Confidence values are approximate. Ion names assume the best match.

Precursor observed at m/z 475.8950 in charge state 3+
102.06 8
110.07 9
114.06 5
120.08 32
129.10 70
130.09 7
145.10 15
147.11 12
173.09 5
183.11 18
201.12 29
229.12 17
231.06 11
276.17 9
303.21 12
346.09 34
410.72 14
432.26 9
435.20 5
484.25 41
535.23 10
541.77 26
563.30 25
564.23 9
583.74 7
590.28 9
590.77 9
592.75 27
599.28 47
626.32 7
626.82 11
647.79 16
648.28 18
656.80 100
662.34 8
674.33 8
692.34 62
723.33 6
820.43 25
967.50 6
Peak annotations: 147.11: y1 +K, 303.21: y2 +R, 432.26: y3 +E, 563.30: y4 +M, 692.34: y5 +E, 820.43: y6 +K, 410.72: y6++, 967.50: y7 +F, 484.25: y7++, 541.77: y8++ +D, 599.28: y9++ +D, 656.80: y10++ +D, 229.12: b2 +LD, 129.10: y1-H2O, 130.09: y1-NH3, 674.33: y5-H2O, 590.28: y9-H2O++, 590.77: y9-NH3++, 647.79: y10-H2O++, 648.28: y10-NH3++, 201.12: a2, 231.06: int DD, 276.17: int FK, 346.09: int DDD, 102.06: immonium E, 120.08: immonium F
Call: LDDDFKEMERK - very strong
PTMs: none; Chemical formula: C60H96N16O22S; Calculated monoisotopic mass: 1424.6606 Da; Share of listed intensity explained: 82%; Bonds covered: 10 of 10; Protein: Endophilin-A1 (SH3GL2, Q99962); Location: 29-39; Observed mass: 1424.663 Da

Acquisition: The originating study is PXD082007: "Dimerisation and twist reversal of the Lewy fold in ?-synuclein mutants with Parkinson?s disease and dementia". Sample organism: Homo sapiens. Experimental condition: material: brain; extract: sarkosyl-insoluble fraction; clinical group: Parkinson's disease; method: label-free LC-MS/MS, Q Exactive Plus. The sample was digested using trypsin. The spectra were recorded with HCD fragmentation.